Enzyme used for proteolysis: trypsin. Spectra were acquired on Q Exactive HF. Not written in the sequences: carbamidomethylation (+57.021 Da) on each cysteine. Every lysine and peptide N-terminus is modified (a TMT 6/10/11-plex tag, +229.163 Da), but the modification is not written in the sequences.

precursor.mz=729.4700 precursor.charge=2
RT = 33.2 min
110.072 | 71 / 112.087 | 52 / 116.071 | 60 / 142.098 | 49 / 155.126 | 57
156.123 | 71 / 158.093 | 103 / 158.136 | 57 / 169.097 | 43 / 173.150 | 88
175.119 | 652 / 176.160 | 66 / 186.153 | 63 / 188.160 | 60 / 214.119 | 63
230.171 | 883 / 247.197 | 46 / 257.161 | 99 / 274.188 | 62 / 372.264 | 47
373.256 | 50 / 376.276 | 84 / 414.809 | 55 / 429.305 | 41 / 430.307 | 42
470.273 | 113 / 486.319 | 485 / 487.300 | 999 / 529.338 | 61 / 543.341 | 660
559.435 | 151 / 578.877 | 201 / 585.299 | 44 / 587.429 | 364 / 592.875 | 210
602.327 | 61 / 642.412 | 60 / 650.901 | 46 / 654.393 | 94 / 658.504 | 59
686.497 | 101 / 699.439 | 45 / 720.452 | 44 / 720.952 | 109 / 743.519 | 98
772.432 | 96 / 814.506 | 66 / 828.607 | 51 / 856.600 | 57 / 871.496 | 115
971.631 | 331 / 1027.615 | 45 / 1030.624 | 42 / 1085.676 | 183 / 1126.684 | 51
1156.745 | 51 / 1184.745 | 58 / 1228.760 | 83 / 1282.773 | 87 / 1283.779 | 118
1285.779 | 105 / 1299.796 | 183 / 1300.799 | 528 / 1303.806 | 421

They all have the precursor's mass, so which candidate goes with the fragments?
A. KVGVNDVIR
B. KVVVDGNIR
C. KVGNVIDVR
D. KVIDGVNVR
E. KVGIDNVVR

(E)
How many b and y ions match? 7 for A, 6 for B, 10 for C, 12 for D and 18 for E.

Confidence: 99%
Labelled peaks: {"112.09": "R-NH3 immonium", "158.09": "y1-NH3", "175.12": "y1", "214.12": "int. NV", "230.17": "intact tag", "257.16": "y2-NH3", "274.19": "y2", "373.26": "y3", "470.27": "y4-NH3", "486.32": "b5++", "487.30": "y4", "543.34": "b6++", "559.44": "a1", "585.30": "y5-NH3", "587.43": "b1", "592.88": "b7++", "602.33": "y5", "642.41": "b8++", "658.50": "a2", "686.50": "b2", "720.95": "p-NH3++", "743.52": "b3", "772.43": "y7", "828.61": "a4", "856.60": "b4", "871.50": "y8", "971.63": "b5", "1085.68": "b6", "1156.75": "a7", "1184.75": "b7"}